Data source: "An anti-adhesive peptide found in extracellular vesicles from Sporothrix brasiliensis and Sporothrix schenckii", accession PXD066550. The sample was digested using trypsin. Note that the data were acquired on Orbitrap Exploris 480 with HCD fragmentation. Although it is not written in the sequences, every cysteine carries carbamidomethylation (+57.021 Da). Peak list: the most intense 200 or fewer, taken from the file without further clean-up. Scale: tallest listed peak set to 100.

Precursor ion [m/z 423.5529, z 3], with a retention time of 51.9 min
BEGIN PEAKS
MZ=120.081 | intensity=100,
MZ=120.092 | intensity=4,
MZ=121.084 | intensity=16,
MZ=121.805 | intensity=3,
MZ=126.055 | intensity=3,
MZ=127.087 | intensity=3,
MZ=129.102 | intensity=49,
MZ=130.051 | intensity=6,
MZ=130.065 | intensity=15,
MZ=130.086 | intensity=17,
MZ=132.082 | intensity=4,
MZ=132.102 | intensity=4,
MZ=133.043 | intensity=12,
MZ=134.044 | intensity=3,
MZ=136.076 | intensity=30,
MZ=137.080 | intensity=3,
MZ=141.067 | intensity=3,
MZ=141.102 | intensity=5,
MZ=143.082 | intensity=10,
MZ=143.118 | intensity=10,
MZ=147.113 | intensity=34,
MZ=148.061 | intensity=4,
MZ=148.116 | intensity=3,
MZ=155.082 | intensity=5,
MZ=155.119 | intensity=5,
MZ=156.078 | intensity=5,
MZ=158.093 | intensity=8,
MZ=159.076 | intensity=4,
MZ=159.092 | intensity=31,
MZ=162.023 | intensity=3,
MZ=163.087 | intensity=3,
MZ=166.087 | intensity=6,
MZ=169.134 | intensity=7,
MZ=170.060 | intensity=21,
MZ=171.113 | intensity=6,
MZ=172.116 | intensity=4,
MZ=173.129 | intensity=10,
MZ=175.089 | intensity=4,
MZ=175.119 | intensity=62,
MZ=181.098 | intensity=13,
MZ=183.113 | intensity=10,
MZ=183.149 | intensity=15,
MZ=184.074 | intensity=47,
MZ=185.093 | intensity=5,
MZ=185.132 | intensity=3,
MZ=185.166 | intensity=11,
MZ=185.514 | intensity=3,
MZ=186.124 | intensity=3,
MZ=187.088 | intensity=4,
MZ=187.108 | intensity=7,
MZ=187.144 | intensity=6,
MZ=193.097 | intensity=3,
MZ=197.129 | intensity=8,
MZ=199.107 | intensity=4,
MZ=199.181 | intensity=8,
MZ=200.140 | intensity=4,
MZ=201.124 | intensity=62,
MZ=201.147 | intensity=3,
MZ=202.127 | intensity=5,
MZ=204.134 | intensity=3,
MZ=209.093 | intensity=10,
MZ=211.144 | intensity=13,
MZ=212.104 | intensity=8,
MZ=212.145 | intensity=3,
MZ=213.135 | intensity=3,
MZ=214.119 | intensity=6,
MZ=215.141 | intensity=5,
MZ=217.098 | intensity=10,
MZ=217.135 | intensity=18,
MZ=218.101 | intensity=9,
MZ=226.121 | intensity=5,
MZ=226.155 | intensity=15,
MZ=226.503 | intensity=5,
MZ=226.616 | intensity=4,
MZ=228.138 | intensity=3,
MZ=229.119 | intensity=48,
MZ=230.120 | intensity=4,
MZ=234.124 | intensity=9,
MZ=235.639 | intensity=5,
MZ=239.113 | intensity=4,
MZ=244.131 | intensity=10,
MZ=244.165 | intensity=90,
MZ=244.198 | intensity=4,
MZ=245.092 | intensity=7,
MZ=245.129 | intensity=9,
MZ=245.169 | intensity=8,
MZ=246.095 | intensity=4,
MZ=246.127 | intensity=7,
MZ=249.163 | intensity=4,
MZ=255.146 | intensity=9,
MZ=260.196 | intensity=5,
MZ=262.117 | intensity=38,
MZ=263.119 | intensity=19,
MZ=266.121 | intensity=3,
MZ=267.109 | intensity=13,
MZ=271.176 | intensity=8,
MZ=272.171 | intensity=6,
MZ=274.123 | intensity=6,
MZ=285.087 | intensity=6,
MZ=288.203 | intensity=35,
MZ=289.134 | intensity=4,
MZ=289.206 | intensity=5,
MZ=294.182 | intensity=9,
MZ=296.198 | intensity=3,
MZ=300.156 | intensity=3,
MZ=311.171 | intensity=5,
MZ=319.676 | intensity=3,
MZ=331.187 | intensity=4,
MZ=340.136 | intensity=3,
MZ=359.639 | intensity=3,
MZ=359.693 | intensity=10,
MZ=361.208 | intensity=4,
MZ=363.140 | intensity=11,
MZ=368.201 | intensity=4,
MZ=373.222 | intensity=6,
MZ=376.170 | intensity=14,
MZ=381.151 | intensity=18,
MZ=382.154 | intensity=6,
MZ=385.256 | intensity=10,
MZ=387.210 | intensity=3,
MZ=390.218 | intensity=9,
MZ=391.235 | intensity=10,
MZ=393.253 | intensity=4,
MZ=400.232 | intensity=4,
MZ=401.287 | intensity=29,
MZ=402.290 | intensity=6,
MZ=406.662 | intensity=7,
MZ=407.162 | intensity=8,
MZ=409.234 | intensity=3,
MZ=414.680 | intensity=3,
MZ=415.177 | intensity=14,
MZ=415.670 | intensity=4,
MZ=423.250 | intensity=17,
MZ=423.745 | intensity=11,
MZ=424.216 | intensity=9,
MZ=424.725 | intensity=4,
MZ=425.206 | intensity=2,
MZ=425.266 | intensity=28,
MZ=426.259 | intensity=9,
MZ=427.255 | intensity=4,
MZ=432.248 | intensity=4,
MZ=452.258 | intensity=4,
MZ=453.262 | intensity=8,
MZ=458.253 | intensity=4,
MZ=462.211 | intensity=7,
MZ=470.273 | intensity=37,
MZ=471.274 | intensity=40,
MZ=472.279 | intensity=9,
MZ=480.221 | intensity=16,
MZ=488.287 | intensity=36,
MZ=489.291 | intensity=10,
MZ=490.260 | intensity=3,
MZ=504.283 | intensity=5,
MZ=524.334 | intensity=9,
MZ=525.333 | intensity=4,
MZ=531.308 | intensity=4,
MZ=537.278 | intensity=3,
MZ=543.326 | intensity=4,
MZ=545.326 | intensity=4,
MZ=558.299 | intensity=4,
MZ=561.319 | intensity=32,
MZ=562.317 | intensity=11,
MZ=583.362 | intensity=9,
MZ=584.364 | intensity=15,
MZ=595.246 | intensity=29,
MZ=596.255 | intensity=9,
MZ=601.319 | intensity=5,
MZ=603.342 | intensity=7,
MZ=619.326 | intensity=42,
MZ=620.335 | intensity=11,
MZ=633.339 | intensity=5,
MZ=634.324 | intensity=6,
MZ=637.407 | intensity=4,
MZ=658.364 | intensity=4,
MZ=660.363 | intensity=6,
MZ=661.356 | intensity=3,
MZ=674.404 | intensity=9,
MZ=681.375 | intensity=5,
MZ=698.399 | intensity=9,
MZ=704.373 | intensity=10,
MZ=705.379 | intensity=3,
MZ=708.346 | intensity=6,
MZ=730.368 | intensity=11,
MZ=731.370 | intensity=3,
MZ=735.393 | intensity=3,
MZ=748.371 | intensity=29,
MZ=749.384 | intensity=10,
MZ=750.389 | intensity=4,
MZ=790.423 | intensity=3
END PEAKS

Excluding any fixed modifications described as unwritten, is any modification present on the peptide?
No reportable modification.

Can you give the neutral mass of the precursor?
The value is 1267.637 Da, the product of (m/z − 1.00728) and 3.

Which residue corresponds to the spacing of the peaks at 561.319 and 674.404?
That is a gap of 113.085, so it matches leucine or isoleucine (L/I) (residue mass 113.084).

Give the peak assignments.
* 175.119 = y1
* 288.203 = y2
* 401.287 = y3
* 201.147 = y3²⁺
* 561.319 = y4
* 674.404 = y5
* 267.109 = b2
* 381.151 = b3
* 480.221 = b4
* 595.246 = b5
* 158.093 = y1-NH3
* 271.176 = y2-NH3
* 363.140 = b3-H2O
* 462.211 = b4-H2O
* 239.113 = a2
* 133.043 = C(cam) immonium
* 289.206 = y2 13C
* 382.154 = b3 13C
* 402.290 = y3 13C
* 562.317 = y4 13C
* 596.255 = b5 13C

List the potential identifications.
HENVDLCIIR
Probability: 99%
Competing matches: -